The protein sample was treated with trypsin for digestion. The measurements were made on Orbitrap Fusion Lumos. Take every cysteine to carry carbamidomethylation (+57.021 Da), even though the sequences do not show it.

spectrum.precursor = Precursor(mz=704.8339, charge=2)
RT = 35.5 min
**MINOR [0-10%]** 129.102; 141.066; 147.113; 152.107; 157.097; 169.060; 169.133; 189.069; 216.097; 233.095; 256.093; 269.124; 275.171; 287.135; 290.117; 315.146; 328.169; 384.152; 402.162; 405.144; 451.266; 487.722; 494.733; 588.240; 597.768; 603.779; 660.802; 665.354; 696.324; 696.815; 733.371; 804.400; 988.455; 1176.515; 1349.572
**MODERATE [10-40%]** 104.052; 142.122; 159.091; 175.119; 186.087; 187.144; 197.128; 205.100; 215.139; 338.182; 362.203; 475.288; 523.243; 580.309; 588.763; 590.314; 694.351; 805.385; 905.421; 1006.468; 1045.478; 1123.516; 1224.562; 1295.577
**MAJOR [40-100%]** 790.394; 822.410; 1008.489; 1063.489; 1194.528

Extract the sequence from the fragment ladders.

The precursor, m/z 704.8339 with charge state 2+, has neutral mass 1407.653 Da.

y series | from C-terminus | start H2O + H+ (19.018):
y1 175.119: +156.101 = R
y2 338.182: +163.063 = Y
y3 451.266: +113.084 = L/I
y4 580.309: +129.043 = E
y5 694.351: +114.042 = N
y6 822.410: +128.059 = Q
y7 1008.489: +186.079 = W
MH+ - last y ion: 400.17 = a gap of unknown composition

b ladder from the N-terminus, baseline proton = 1.007:
b2 186.087: +185.080 = a gap consistent with A + N, or G + Q
b3 287.135: +101.048 = T

From b 287.135, y 1008.489 and the neutral mass: 114.04 = N

Together the steps give [185.080]TNWQNELYR, with each open stretch written as its mass. L is written for L/I.

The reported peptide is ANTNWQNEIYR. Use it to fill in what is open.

Gap 185.080 -> AN (185.080)
The peptide's calculated mass is 1407.653 Da.

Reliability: 0.99
Interpreted peaks: 159.091 (Imm-W), 169.060 (b2-17), 175.119 (y1), 186.087 (b2), 269.124 (b3-18), 287.135 (b3), 338.182 (y2), 384.152 (b4-17), 451.266 (y3), 580.309 (y4), 603.779 (y9-17^2), 660.802 (y10-17^2), 694.351 (y5), 696.324 (parent-17^2), 804.400 (y6-18), 805.385 (y6-17), 822.410 (y6), 1008.489 (y7)